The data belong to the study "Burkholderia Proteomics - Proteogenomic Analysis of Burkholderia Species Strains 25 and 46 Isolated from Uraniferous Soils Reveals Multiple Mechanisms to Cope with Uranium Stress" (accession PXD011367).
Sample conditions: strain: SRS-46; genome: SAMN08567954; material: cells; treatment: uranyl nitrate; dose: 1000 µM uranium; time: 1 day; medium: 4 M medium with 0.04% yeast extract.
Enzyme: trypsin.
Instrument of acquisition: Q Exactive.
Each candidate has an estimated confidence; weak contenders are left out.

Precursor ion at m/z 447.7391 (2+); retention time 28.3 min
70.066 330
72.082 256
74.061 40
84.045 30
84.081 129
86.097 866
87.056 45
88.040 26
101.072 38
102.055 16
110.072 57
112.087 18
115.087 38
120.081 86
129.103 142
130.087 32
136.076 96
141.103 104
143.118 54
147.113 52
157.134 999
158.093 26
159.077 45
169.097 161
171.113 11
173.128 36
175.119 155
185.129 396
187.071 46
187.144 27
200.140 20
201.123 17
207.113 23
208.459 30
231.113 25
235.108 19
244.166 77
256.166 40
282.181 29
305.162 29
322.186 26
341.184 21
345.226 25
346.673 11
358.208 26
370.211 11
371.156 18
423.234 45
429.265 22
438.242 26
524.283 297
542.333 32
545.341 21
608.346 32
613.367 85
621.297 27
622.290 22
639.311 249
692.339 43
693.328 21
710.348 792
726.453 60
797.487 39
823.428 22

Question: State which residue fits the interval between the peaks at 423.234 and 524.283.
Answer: With a residue mass of 101.048, threonine (T) matches the gap of 101.049.

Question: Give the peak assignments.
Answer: 74.061 [immonium T], 86.097 [immonium L/I], 88.040 [immonium D], 112.087 [immonium R-NH3], 120.081 [immonium F], 157.134 [a2], 158.093 [y1-NH3], 159.077 [int(AD-CO)], 175.119 [y1], 185.129 [b2], 187.071 [int(AD)], 256.166 [b3], 305.162 [y2-NH3], 322.186 [y2], 346.673 [y6-H2O++], 423.234 [y3], 524.283 [y4], 621.297 [y5-H2O], 639.311 [y5], 692.339 [y6-H2O], 693.328 [y6-NH3], 710.348 [y6], 823.428 [y7]

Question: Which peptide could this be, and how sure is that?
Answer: ALADTTFR
ID confidence: 99%